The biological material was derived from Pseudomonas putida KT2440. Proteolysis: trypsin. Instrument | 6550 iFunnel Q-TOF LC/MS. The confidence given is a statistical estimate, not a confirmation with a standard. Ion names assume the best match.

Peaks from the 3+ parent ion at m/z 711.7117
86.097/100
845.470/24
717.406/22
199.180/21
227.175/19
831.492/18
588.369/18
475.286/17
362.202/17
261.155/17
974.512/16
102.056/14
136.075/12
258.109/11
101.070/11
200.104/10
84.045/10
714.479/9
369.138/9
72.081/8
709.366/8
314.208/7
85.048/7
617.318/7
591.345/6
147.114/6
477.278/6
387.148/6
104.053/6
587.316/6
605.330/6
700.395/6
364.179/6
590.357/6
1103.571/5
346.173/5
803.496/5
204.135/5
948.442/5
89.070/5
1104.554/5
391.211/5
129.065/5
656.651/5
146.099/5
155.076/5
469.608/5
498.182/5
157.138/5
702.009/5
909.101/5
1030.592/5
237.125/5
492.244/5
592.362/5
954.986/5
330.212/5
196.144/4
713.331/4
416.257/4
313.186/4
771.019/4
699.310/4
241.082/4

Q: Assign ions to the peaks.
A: 147.114 (y1 +K) | 204.135 (y2 +G) | 261.155 (y3 +G) | 362.202 (y4 +T) | 475.286 (y5 +L) | 588.369 (y6 +L) | 717.406 (y7 +E) | 845.470 (y9 +GA) | 974.512 (y10 +E) | 1103.571 (y11 +E) | 227.175 (b2 +IL) | 314.208 (b3 +S) | 477.278 (b4 +Y) | 590.357 (b5 +L) | 831.492 (b7 +QI) | 1030.592 (b9 +AQ) | 700.395 (b6-H2O) | 199.180 (a2) | 803.496 (a7) | 129.065 (int(GA)) | 200.104 (int(AQ)) | 258.109 (int(QE)) | 313.186 (int(QIA)) | 369.138 (int(QEE-H2O)) | 387.148 (int(QEE)) | 492.244 (int(SYLQ)) | 84.045 (E-H2O immonium) | 86.097 (L/I immonium) | 101.070 (Q immonium) | 102.056 (E immonium) | 136.075 (Y immonium)

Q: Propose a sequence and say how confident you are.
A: ILSYLQIAQEEGAELLTGGK
Certainty: 0.99
Alternatives: none found